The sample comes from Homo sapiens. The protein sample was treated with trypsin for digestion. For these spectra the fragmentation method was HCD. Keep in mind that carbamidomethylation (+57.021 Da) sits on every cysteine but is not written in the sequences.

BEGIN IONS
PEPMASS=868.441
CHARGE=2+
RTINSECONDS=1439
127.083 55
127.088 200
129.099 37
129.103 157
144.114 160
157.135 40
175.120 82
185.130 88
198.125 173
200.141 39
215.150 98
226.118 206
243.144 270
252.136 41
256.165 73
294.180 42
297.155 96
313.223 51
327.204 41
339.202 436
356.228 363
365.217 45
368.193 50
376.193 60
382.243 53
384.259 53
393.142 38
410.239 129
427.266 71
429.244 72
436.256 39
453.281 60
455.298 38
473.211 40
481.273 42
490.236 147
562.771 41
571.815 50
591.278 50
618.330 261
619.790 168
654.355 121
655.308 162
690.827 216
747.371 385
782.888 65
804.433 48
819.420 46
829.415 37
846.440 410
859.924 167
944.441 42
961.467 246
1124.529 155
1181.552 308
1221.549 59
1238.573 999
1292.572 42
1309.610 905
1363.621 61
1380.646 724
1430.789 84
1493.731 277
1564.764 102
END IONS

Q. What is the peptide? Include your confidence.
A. (carb)-KALAAGGYDVEKNNSR, confident, 99%

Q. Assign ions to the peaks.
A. 144.114 is a1+, 157.135 is int AL-CO, 175.120 is y1+, 185.130 is int AL, 215.150 is a2+, 226.118 is b2-NH3+, 243.144 is b2+, 256.165 is int ALA, 327.204 is int ALAA, 339.202 is b3-NH3+, 356.228 is b3+, 376.193 is y3+, 393.142 is int GGYD, 410.239 is b4-NH3+, 427.266 is b4+, 473.211 is y4-NH3+, 481.273 is b5-NH3+, 490.236 is y4+, 562.771 is y9++, 591.278 is y10++, 618.330 is y5+, 619.790 is y11++, 655.308 is y12++, 690.827 is y13++, 747.371 is y6+, 782.888 is y15++, 829.415 is y7-NH3+, 846.440 is y7+, 859.924 is precursor-NH3++, 944.441 is y8-NH3+, 961.467 is y8+, 1124.529 is y9+, 1181.552 is y10+, 1221.549 is y11-NH3+, 1238.573 is y11+, 1292.572 is y12-NH3+, 1309.610 is y12+, 1363.621 is y13-NH3+, 1380.646 is y13+, 1493.731 is y14+, 1564.764 is y15+